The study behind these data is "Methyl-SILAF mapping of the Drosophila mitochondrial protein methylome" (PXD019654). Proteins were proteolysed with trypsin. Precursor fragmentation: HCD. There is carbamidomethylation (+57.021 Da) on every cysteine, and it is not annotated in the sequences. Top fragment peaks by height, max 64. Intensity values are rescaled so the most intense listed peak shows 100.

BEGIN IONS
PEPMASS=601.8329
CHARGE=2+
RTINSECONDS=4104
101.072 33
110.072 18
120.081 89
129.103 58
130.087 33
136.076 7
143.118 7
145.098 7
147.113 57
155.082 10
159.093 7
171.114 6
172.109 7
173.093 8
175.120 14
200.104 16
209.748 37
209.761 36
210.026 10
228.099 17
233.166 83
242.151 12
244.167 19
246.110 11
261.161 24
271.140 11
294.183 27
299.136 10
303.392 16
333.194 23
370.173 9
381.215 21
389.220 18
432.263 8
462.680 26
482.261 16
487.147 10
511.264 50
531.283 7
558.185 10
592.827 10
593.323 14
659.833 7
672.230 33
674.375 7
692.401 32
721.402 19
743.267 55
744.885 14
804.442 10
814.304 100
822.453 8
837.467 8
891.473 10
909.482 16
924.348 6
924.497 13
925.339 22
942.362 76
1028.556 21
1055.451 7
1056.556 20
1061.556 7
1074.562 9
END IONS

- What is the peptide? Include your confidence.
  (pyro)-QKRDPITSFK
Confidence in the match: 99%

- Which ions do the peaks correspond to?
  [(101.072, "Imm-Q"), (120.081, "Imm-F"), (129.103, "y1-18"), (130.087, "y1-17"), (147.113, "y1"), (294.183, "y2"), (381.215, "y3"), (482.261, "y4"), (511.264, "b4"), (592.827, "parent-18(2+)"), (593.323, "parent-17(2+)"), (692.401, "y6"), (721.402, "b6"), (804.442, "b7-18"), (822.453, "b7"), (891.473, "b8-18"), (909.482, "b8"), (1028.556, "a9"), (1056.556, "b9")]

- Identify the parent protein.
  Pyruvate dehydrogenase E1 component subunit alpha (Pdha1, Q7KVX1), residues 359 to 368.

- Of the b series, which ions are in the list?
  b4, b6, b7, b8 and b9.